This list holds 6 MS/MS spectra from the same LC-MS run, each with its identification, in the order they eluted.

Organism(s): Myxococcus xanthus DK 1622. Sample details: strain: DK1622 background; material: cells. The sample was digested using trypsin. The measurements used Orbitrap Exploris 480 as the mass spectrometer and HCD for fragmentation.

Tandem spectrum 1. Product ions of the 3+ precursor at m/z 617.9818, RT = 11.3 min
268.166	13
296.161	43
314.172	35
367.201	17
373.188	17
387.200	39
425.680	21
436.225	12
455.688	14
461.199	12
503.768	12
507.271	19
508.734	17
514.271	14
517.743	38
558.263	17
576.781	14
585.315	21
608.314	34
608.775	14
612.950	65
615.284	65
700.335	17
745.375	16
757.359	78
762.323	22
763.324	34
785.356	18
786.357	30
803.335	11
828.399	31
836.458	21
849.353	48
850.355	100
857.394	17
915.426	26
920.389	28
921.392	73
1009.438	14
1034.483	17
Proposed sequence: KISPQGPGATSAGDANAGPR
Posterior probability: 0.90
PTMs: none | Elemental formula: C76H126N26O28 | Backbone bonds with an ion: 7 of 19 | Observed mass: 1850.924 Da
Matched peaks:
b11-18^2	503.768
y11^2	508.734
y5	514.271
y6	585.315
y7	700.335
y8	757.359
y9	828.399
b9	836.458
y10	915.426
Probably mixed in: EALASM(+15.99)GGNPDR, 2+, precursor 617.28. Ions: b3 314.172, y3 387.200, y5 558.263, y6 615.284, y7 762.323, y8 849.353, y9 920.389

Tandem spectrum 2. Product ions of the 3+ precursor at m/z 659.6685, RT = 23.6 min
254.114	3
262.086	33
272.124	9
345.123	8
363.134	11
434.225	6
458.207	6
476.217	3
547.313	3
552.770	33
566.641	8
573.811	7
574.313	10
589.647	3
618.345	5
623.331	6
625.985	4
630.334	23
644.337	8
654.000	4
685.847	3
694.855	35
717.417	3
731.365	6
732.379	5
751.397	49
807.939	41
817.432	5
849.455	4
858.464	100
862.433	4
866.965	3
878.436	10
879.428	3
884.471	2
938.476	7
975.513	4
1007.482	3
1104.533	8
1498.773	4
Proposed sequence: TC(+57.02)TLLEGERAEVALSEAK
Posterior probability: 0.99
PTMs: carbamidomethylation on C2 | Elemental formula: C82H141N23O31S | Backbone bonds with an ion: 10 of 17 | Observed mass: 1975.984 Da
Matched peaks:
b2	262.086
b3-18	345.123
b3	363.134
y4	434.225
b4-18	458.207
b4	476.217
y5	547.313
y6	618.345
y17^3	625.985
y12^2	630.334
prec-17^3	654.000
y13-18^2	685.847
y13^2	694.855
y7	717.417
y14^2	751.397
y15^2	807.939
y16-18^2	849.455
y16^2	858.464
y17^2	938.476

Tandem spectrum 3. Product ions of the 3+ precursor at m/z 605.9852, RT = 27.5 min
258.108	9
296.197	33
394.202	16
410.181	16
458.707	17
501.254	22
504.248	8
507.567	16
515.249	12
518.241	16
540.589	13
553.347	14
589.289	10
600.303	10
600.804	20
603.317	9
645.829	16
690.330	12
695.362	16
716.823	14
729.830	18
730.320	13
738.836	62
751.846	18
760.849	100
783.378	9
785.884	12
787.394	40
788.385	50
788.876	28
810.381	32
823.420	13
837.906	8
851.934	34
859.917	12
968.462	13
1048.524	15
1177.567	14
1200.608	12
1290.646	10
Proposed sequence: LGAGQVIEGWDKGVAGMK
Posterior probability: 0.90
PTMs: none | Elemental formula: C80H130N22O24S | Backbone bonds with an ion: 6 of 17 | Observed mass: 1814.934 Da
Matched peaks:
y11^2	589.289
y12^2	645.829
y13^2	695.362
y16^2	823.420
y17^2	851.934
y10	1048.524
y11	1177.567
y12	1290.646

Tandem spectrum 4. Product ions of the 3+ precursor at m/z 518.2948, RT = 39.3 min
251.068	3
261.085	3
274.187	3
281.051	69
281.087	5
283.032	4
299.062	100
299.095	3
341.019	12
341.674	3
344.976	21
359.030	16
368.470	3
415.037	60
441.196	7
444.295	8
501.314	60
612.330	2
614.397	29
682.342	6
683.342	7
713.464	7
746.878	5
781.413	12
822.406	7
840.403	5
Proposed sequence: SAPVEDLGAVLGGLVR
Posterior probability: 0.90
PTMs: none | Elemental formula: C68H117N19O22 | Backbone bonds with an ion: 5 of 15 | Observed mass: 1551.863 Da
Matched peaks:
y2	274.187
internal-PVED	441.196
y4	444.295
y5	501.314
y6	614.397
y7	713.464
b9-18	822.406
b9	840.403

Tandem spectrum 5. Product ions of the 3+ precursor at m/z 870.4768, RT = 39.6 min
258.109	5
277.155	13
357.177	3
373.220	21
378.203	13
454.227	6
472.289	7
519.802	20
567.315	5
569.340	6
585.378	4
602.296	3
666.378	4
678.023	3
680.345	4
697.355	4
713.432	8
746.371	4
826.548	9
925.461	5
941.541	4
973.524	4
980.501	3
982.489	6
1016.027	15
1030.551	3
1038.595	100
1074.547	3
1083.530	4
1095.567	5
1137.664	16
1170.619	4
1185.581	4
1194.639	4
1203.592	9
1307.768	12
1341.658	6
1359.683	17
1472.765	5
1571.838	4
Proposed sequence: YLTPGDVSIQEVGIVPDIQLVPTR
Posterior probability: 0.99
PTMs: none | Elemental formula: C118H193N29O37 | Backbone bonds with an ion: 14 of 23 | Observed mass: 2608.409 Da
Matched peaks:
internal-QE	258.109
b2	277.155
internal-QEV	357.177
y3	373.220
b3	378.203
internal-PDIQ	454.227
y4	472.289
y9^2	519.802
internal-PDIQL	567.315
y10^2	569.340
y5	585.378
internal-PDIQLV	666.378
y6	713.432
b7	746.371
y8	941.541
y9	1038.595
b10	1074.547
y10	1137.664
b11-18	1185.581
b11	1203.592
y12	1307.768
b13-18	1341.658
b13	1359.683
b14	1472.765
b15	1571.838

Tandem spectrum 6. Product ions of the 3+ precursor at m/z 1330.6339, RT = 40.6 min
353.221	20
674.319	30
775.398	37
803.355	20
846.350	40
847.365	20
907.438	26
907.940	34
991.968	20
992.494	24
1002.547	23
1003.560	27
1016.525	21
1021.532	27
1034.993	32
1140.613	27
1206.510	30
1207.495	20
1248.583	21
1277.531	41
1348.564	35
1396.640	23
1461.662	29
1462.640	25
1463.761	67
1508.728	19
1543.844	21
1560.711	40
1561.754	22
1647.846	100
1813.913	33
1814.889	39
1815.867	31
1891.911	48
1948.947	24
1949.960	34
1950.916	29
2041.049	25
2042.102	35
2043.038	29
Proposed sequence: SGITDAEFLQDAFIQEGVSPAPGVVIAAC(+57.02)TVGDDEDAPK
Posterior probability: 0.90
PTMs: carbamidomethylation on C29 | Elemental formula: C173H269N43O63S | Backbone bonds with an ion: 10 of 38 | Observed mass: 3988.880 Da
Matched peaks:
internal-PGVV	353.221
b8-18	803.355
y8	846.350
y18^2	907.438
y18^2 isotope	907.940
y21^2	1034.993
y11	1206.510
b12	1248.583
y12	1277.531
y13	1348.564
y14	1461.662
b14	1508.728
y15	1560.711